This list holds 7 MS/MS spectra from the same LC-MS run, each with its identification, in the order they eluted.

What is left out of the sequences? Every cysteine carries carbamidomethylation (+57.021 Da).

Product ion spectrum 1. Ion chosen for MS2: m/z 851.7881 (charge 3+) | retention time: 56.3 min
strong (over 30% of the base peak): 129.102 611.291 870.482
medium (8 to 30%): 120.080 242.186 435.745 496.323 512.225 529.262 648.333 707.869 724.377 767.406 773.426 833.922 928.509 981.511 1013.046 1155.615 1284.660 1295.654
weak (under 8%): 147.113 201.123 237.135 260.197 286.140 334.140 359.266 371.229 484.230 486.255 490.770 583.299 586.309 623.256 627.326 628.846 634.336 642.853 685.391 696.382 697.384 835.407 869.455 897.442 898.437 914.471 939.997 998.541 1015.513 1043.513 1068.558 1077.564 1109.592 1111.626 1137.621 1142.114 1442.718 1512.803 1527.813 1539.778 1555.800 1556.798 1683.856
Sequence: [+43.0058]-DLKEPDRIVGEFLQPGGYHVLK, confident
Source protein: Squalene monooxygenase (SQLE, Q14534); Location: 155-176
Annotation: [(120.080, "F immonium"), (129.102, "y1-H2O"), (147.113, "y1"), (237.135, "int(HV)"), (242.186, "y2-H2O"), (260.197, "y2"), (286.140, "int(VGE)"), (334.140, "int(GEF)"), (359.266, "y3"), (371.229, "int(LKE)"), (435.745, "y8++"), (496.323, "y4"), (512.225, "int(PGGYH)"), (529.262, "b4"), (611.291, "int(PGGYHV)"), (648.333, "b11++"), (773.426, "y7"), (833.922, "b14-NH3++"), (870.482, "y8"), (897.442, "b7"), (981.511, "y9-NH3"), (998.541, "y9"), (1013.046, "y18++"), (1068.558, "y19-H2O++"), (1077.564, "y19++"), (1109.592, "b9"), (1111.626, "y10"), (1295.654, "b11"), (1442.718, "b12"), (1527.813, "a13"), (1555.800, "b13"), (1556.798, "b13 isotope"), (1683.856, "b14")]

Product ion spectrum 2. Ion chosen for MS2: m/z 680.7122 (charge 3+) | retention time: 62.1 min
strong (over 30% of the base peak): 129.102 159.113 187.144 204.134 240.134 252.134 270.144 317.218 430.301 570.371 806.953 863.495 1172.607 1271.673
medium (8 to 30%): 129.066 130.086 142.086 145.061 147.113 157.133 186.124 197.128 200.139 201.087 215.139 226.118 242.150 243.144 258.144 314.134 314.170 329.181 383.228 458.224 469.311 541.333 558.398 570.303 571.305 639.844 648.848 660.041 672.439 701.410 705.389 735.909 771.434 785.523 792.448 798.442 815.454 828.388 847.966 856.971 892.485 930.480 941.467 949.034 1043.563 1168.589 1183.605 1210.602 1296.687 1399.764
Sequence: [+42.0106]-TLAEIAKVELDNMPLRGK, confident
Source protein: Non-POU domain-containing octamer-binding protein (NONO, Q15233); Location: 120-137
Annotation: [(129.102, "y1-H2O"), (130.086, "y1-NH3"), (147.113, "y1"), (186.124, "y2-H2O"), (204.134, "y2"), (314.170, "int(LAE)"), (570.371, "y5"), (701.410, "y6"), (735.909, "y13++"), (792.448, "y14++"), (815.454, "y7"), (847.966, "y15-H2O++"), (856.971, "y15++"), (892.485, "y16++"), (930.480, "y8"), (949.034, "y17++"), (1043.563, "y9"), (1172.607, "y10"), (1271.673, "y11"), (1399.764, "y12")]

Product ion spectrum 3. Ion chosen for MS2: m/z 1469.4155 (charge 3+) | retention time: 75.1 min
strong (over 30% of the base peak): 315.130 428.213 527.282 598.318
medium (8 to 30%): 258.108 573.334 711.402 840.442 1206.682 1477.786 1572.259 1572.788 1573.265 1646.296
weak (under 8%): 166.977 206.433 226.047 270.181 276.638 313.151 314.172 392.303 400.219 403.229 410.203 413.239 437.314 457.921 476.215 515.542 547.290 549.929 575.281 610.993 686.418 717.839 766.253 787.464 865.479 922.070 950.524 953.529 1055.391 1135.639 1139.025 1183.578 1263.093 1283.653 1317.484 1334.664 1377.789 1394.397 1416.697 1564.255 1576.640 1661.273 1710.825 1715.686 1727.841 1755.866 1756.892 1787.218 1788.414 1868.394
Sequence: [+43.0058]-DVGIVALEIYFPSQYVDQAELEKYDGVDAGKYTIGLGQAK, fairly confident
Source protein: Hydroxymethylglutaryl-CoA synthase, cytoplasmic (HMGCS1, Q01581); Location: 16-55
Annotation: [(258.108, "b2"), (270.181, "int(VGI)"), (313.151, "int(PSQ)"), (314.172, "int(ALE)"), (315.130, "b3"), (400.219, "a4"), (403.229, "y4"), (410.203, "b4-H2O"), (413.239, "int(VALE)"), (428.213, "b4"), (476.215, "int(PSQY)"), (527.282, "b5"), (573.334, "y6"), (575.281, "int(PSQYV)"), (598.318, "b6"), (686.418, "y7"), (711.402, "b7"), (787.464, "y8"), (840.442, "b8"), (950.524, "y9"), (953.529, "b9"), (1135.639, "y11"), (1206.682, "y12"), (1334.664, "y25++"), (1477.786, "y15")]

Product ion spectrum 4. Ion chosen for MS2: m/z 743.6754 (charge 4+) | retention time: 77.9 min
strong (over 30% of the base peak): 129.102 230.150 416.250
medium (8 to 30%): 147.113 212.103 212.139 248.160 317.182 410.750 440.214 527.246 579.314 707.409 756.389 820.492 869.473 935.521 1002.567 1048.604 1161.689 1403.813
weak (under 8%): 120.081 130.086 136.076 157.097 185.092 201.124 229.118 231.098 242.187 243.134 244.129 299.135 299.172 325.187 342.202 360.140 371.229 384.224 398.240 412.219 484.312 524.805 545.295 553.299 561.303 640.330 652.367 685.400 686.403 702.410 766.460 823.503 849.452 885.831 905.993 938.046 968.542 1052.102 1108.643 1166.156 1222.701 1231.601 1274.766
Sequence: TKSPNLDLVETEIKELILDIKYPATK, confident
Source protein: Rab3 GTPase-activating protein non-catalytic subunit (RAB3GAP2, Q9H2M9); Location: 566-591
Annotation: [(129.102, "y1-H2O"), (130.086, "y1-NH3"), (136.076, "Y immonium"), (147.113, "y1"), (157.097, "int(SP-CO)"), (185.092, "int(SP)"), (201.124, "int(LD-CO)"), (212.103, "int(PN)"), (212.139, "b2-H2O"), (229.118, "int(LD)"), (230.150, "b2"), (231.098, "int(ET)"), (242.187, "int(IK)"), (243.134, "int(EI)"), (248.160, "y2"), (299.135, "int(SPN)"), (299.172, "b3-H2O"), (317.182, "b3"), (325.187, "int(PNL)"), (342.202, "int(LDL)"), (360.140, "int(ETE)"), (371.229, "int(EIK)"), (398.240, "y4-H2O"), (410.750, "y7++"), (412.219, "int(SPNL)"), (416.250, "y4"), (440.214, "int(PNLD)"), (484.312, "int(IKEL)"), (524.805, "y9++"), (553.299, "int(PNLDL)"), (561.303, "y5-H2O"), (579.314, "y5"), (652.367, "int(PNLDLV)"), (702.410, "y12++"), (707.409, "y6"), (756.389, "b7"), (766.460, "y13++"), (820.492, "y7"), (849.452, "b15++"), (869.473, "b8"), (885.831, "y23+++"), (905.993, "b16++"), (935.521, "y8"), (938.046, "y16++"), (968.542, "b9"), (1002.567, "y17++"), (1048.604, "y9"), (1052.102, "y18++"), (1108.643, "y19++"), (1161.689, "y10"), (1166.156, "y20++"), (1222.701, "y21++"), (1274.766, "y11"), (1403.813, "y12")]

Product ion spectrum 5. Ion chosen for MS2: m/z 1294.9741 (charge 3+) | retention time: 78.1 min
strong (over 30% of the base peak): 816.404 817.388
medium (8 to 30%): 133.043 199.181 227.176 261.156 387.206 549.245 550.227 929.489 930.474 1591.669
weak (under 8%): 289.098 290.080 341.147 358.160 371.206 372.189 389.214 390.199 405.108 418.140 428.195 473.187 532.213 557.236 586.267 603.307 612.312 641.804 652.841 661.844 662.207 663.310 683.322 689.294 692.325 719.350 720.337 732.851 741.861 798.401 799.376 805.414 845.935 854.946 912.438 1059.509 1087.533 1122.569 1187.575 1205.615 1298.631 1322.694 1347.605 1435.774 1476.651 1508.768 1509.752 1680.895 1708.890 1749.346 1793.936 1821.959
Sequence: ILCPGGEGFRPNPITVILEDIDECQELPGLCQ[+0.9840]GGK, fairly confident; ILCPGGEGFRPNPITVILEDIDECQ[+0.9840]ELPGLCQGGK, doubtful
Source protein: Fibrillin-1 (FBN1, P35555); Location: 1587-1621
Annotation, taking the likeliest candidate: [(133.043, "C(cam) immonium"), (199.181, "a2"), (227.176, "b2"), (261.156, "y3"), (289.098, "int(CQ)"), (290.080, "int(EC)"), (341.147, "int(PGGE)"), (358.160, "int(LED)"), (372.189, "y4-H2O"), (387.206, "b3"), (390.199, "y4"), (405.108, "int(DEC)"), (418.140, "int(ECQ)"), (428.195, "int(LCPG)"), (473.187, "int(EDID)"), (550.227, "y5"), (557.236, "int(PGLCQ[+0.9840])"), (663.310, "y6"), (720.337, "y7"), (805.414, "b15++"), (817.388, "y8"), (845.935, "b16-H2O++"), (854.946, "b16++"), (930.474, "y9"), (1059.509, "y10"), (1087.533, "b10"), (1187.575, "y11"), (1298.631, "b12"), (1347.605, "y12"), (1476.651, "y13"), (1508.768, "b14"), (1591.669, "y14"), (1680.895, "a16"), (1708.890, "b16"), (1821.959, "b17")]

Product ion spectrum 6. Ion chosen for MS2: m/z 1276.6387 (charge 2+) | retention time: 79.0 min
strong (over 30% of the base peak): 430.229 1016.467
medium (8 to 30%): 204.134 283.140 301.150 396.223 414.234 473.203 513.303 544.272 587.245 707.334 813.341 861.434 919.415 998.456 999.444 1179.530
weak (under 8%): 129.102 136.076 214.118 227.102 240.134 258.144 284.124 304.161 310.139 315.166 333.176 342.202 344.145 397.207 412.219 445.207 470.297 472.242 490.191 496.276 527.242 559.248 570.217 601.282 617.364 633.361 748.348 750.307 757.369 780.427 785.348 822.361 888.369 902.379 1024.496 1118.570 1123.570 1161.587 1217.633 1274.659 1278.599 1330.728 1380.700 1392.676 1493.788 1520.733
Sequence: [+43.0058]-LGSLVDEFKELVYPPDYNPEGK, confident
Source protein: X-ray repair cross-complementing protein 6 (XRCC6, P12956); Location: 518-539
Annotation: [(129.102, "a1"), (136.076, "Y immonium"), (204.134, "y2"), (214.118, "b2"), (227.102, "int(PE)"), (240.134, "int(KE-H2O)"), (258.144, "int(KE)"), (283.140, "b3-H2O"), (284.124, "int(PEG)"), (301.150, "b3"), (310.139, "int(PPD)"), (315.166, "y3-H2O"), (333.176, "y3"), (342.202, "int(ELV)"), (344.145, "int(VDE)"), (396.223, "b4-H2O"), (412.219, "y4-H2O"), (414.234, "b4"), (430.229, "y4"), (470.297, "int(KELV)"), (473.203, "int(YPPD)"), (490.191, "int(PDYN)"), (513.303, "b5"), (527.242, "y5-NH3"), (544.272, "y5"), (587.245, "int(PPDYN)"), (707.334, "y6"), (757.369, "b7"), (822.361, "y7"), (902.379, "y8-NH3"), (919.415, "y8"), (998.456, "y9-H2O"), (999.444, "y9-NH3"), (1016.467, "y9"), (1161.587, "b10"), (1179.530, "y10"), (1274.659, "b11"), (1278.599, "y11"), (1520.733, "y13")]

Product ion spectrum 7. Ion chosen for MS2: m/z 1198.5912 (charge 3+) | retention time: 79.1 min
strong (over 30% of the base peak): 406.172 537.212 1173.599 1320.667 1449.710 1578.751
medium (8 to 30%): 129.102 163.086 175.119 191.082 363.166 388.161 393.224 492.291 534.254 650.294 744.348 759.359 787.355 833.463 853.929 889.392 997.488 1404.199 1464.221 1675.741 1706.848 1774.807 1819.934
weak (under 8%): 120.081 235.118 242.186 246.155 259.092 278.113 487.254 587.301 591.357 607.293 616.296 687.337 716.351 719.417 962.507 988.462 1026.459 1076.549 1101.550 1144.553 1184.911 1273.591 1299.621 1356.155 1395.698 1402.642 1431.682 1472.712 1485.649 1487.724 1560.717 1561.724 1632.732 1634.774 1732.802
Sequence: [+43.0058]-FSQMLHPIFEEASDVIKEEFPNENQVVFAR, confident
Source protein: Endoplasmic reticulum resident protein 44 (ERP44, Q9BS26); Location: 60-89
Annotation: [(120.081, "F immonium"), (163.086, "a1"), (175.119, "y1"), (191.082, "b1"), (235.118, "int(HP)"), (242.186, "int(IK)"), (246.155, "y2"), (259.092, "int(EE)"), (278.113, "b2"), (388.161, "b3-H2O"), (393.224, "y3"), (406.172, "b3"), (487.254, "int(PIFE)"), (492.291, "y4"), (534.254, "int(KEEF)"), (537.212, "b4"), (587.301, "y10++"), (591.357, "y5"), (616.296, "int(PIFEE)"), (650.294, "b5"), (687.337, "int(PIFEEA)"), (716.351, "y12-H2O++"), (719.417, "y6"), (759.359, "a6"), (787.355, "b6"), (833.463, "y7"), (853.929, "y14++"), (962.507, "y8"), (997.488, "b8"), (1076.549, "y9"), (1144.553, "b9"), (1173.599, "y10"), (1273.591, "b10"), (1320.667, "y11"), (1395.698, "y24-NH3++"), (1402.642, "b11"), (1404.199, "y24++"), (1449.710, "y12"), (1464.221, "y25-NH3++"), (1472.712, "y25++"), (1560.717, "b13"), (1561.724, "y13-NH3"), (1578.751, "y13"), (1675.741, "b14"), (1706.848, "y14"), (1774.807, "b15"), (1819.934, "y15")]

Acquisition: The material is from Homo sapiens. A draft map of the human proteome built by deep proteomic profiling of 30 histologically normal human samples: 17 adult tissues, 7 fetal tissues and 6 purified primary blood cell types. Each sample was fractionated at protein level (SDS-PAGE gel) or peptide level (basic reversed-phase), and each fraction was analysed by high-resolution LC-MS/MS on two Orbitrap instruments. The sample: clinical group: histologically normal; time: fetal; material: testis; extract: basic reversed-phase peptide fractionation; method: basic reversed-phase fractionation, LTQ Orbitrap Elite; fraction: 22. Proteins were proteolysed with trypsin. Fragmentation = HCD.